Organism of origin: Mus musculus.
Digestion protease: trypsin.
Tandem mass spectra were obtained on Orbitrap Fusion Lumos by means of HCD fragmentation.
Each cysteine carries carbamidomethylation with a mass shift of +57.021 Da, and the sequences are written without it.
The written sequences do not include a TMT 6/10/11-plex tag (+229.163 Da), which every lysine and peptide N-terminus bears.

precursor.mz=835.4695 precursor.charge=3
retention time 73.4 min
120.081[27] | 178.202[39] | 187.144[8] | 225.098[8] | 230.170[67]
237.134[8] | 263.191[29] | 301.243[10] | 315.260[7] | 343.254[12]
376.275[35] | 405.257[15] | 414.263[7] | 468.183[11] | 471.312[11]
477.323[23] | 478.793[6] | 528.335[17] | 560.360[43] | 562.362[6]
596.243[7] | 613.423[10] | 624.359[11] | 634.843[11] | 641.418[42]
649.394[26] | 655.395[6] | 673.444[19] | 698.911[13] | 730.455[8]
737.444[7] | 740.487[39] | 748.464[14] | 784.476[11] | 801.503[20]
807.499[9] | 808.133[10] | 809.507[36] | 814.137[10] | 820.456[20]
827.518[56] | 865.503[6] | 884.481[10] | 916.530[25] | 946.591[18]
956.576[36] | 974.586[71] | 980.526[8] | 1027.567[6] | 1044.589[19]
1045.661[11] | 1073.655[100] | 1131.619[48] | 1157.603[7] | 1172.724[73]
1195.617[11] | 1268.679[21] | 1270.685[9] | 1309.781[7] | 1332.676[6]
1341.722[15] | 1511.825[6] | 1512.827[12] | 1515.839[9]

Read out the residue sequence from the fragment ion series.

For precursor m/z 835.4695 and charge 3+: neutral mass 2503.387 Da.

y ladder, starting at 19.018 for water plus a proton, read from the C-terminus:
y1 376.275: +357.257 = K(+229.16)
y2 477.323: +101.048 = T
y3 624.359: +147.036 = M(+15.99)
y4 737.444: +113.085 = L/I
y5 865.503: +128.059 = Q
y6 980.526: +115.023 = D
y8 1195.617: +215.091 = a gap (could be N + T, or Q + S, in either order)
y9 1332.676: +137.059 = H
Gap from the last y ion to MH+: 1171.72 = a stretch that the mass alone does not identify

Starting from a proton (1.007), the b series reads from the N-terminus:
b1 343.254: +342.247 = L/I with the terminal +229.16
b2 471.312: +128.058 = Q
b3 528.335: +57.023 = G
b4 641.418: +113.083 = L/I
b5 740.487: +99.069 = V
b6 827.518: +87.031 = S
b7 974.586: +147.068 = F
b8 1073.655: +99.069 = V
b9 1172.724: +99.069 = V
b10 1309.781: +137.057 = H

Combined: LQGLVSFVVH<gap 215.091>DQLM[Oxidation]TK. These steps give only the mass of each gap. I and L are not distinguished.

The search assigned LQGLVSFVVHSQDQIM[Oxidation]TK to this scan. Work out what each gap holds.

215.091 = SQ (calculated 215.091)
Total: 2503.387 Da calculated, 2503.387 Da from the precursor.

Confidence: 0.99
Marked peaks: 1073.66: b8 | 1172.72: b9 | 974.59: b7 | 230.17: intact tag | 827.52: b6 | 1131.62: y8-CH4SO | 560.36: y3-CH4SO | 641.42: b4 | 740.49: b5 | 956.58: b7-H2O | 809.51: b6-H2O | 376.28: y1 | 120.08: imm. F | 916.53: y6-CH4SO | 477.32: y2 | 1268.68: y9-CH4SO | 801.50: y5-CH4SO | 820.46: b13 2+ | 1044.59: y7-CH4SO | 673.44: y4-CH4SO | 946.59: a7 | 528.34: b3 | 698.91: b11 2+ | 343.25: b1 | 1195.62: y8 | 1045.66: a8 | 468.18: internal HSQD | 624.36: y3 | 471.31: b2 | 884.48: b14 2+ | 814.14: prec-CH4SO 3+ | 613.42: a4 | 237.13: internal VH | 980.53: y6 | 225.10: internal HS | 1309.78: b10 | 737.44: y4 | 315.26: a1 | 1332.68: y9 | 865.50: y5 | 655.40: b10 2+